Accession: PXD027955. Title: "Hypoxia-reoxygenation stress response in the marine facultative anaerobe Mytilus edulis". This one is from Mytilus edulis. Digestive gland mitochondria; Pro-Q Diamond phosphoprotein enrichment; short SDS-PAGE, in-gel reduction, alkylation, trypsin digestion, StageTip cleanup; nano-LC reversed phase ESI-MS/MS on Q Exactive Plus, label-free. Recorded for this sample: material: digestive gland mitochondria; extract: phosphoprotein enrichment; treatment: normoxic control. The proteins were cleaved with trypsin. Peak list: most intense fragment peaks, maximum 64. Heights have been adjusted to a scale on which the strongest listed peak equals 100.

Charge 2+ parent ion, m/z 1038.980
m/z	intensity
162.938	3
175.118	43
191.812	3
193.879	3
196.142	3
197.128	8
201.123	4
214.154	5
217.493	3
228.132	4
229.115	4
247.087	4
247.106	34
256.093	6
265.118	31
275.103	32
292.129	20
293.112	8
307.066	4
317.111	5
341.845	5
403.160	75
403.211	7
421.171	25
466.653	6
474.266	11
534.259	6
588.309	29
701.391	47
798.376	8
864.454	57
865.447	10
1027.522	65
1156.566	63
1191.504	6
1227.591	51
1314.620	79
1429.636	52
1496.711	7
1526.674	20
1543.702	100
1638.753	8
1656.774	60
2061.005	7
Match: EYQLNDSAEYYLNALDR
Confidence: 0.99
Calculated mass: 2075.9436 Da
Bond coverage: 13 of 16
Protein: Guanine nucleotide-binding protein G(i) subunit alpha (MEDL_25129, A0A8S3RSG3)
Precursor neutral mass: 2075.945 Da
Residues the ladder does not order: E1-Y2, A14-D16
Ion assignments: {"y1": 175.118, "internal-LN": 228.132, "a2": 265.118, "b2-18": 275.103, "internal-YQ": 292.129, "b2": 293.112, "internal-NDS": 317.111, "b3-18": 403.160, "b3": 421.171, "y4": 474.266, "b4": 534.259, "y5": 588.309, "y6": 701.391, "y7": 864.454, "y8": 1027.522, "y9": 1156.566, "y10": 1227.591, "y11": 1314.620, "y12": 1429.636, "y13-17": 1526.674, "y13": 1543.702, "y14-18": 1638.753, "y14": 1656.774}